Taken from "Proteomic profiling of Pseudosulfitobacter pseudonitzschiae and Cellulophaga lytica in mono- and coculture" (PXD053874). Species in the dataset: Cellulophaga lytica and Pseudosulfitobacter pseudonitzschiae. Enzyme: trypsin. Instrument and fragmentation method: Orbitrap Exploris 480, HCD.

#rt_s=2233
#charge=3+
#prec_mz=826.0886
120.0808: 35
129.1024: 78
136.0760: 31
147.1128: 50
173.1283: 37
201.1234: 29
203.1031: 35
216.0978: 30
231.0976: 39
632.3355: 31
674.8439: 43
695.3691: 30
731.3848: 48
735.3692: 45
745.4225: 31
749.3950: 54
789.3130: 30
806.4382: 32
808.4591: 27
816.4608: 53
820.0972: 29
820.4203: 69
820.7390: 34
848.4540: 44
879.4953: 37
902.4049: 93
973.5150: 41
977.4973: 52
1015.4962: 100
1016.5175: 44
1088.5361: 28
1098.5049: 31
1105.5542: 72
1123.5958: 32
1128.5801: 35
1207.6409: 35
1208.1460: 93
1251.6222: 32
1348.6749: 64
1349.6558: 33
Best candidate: TEDGKEEIIIGSVQELKEEMAK
Chance of being right: 0.99
Modifications: none
Elemental formula: C105H178N26O40S
Monoisotopic mass: 2475.2414 Da
Precursor mass error: +1.0 ppm
Intensity explained: 59%
Bonds covered: 10 of 21
From protein: Isoleucine--tRNA ligase (ileS, F0REU4)
Protein positions: 527-548
Order not shown by the fragments: T1-E2, D3-K5, E6-I8, G11-V13, K17-A21
Marked peaks:
129.1024	y(1)-18
147.1128	y(1)
201.1234	y(2)-17
203.1031	a(2)
231.0976	b(2)
674.8439	y(12)^2
731.3848	y(13)^2
735.3692	y(6)
749.3950	y(20)^3
820.4203	precursor-17^3
848.4540	y(7)
902.4049	b(8)
973.5150	y(17)^2
977.4973	y(8)
1015.4962	b(9)
1088.5361	y(9)-17
1105.5542	y(9)
1123.5958	y(20)^2
1128.5801	b(10)
1348.6749	y(12)